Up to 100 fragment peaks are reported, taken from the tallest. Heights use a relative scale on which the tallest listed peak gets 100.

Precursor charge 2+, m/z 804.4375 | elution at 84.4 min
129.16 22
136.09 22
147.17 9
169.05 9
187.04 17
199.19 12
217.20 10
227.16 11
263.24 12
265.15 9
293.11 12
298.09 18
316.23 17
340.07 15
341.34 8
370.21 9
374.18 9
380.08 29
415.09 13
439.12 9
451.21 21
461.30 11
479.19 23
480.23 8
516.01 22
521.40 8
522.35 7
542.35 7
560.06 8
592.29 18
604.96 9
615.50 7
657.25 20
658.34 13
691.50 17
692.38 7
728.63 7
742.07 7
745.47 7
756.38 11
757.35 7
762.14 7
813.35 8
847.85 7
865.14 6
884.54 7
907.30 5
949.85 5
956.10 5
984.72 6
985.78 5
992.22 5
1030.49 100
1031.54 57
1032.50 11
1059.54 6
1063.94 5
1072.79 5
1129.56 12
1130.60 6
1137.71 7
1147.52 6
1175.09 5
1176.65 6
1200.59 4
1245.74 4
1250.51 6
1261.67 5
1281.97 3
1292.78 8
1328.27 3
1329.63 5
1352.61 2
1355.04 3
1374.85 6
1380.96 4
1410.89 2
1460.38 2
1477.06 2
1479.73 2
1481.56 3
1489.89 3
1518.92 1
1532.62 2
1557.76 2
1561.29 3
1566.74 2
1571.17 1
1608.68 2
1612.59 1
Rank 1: VSEYVPEIVAFVQK
Confidence: firm, 99%
Modifications: none
Bond coverage: 9 of 13
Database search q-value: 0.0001
Precursor neutral mass: 1606.860 Da
Order not shown by the fragments: V1-S2, P6-I8, V12-Q13
Fragment ions: [(147.17, "y1"), (374.18, "y3"), (521.40, "y4"), (592.29, "y5"), (691.50, "y6"), (1030.49, "y9"), (516.01, "y9++"), (1129.56, "y10"), (1292.78, "y11"), (187.04, "b2"), (316.23, "b3"), (479.19, "b4"), (169.05, "b2-H2O"), (298.09, "b3-H2O"), (461.30, "b4-H2O"), (560.06, "b5-H2O"), (657.25, "b6-H2O"), (451.21, "a4"), (1059.54, "a10"), (136.09, "imm. Y"), (480.23, "b4 isotope"), (692.38, "y6 isotope"), (1031.54, "y9 isotope"), (1130.60, "y10 isotope")]

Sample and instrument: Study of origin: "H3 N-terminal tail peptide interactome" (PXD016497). The origin of the sample is Xenopus laevis. Experimental condition: material: egg extract; extract: biotinylated H3.3 N-terminal tail peptide pull-down, streptavidin beads. The digestion used trypsin. Instrument and fragmentation method: Orbitrap Fusion, HCD. Fragment tolerance: 0.5 m/z.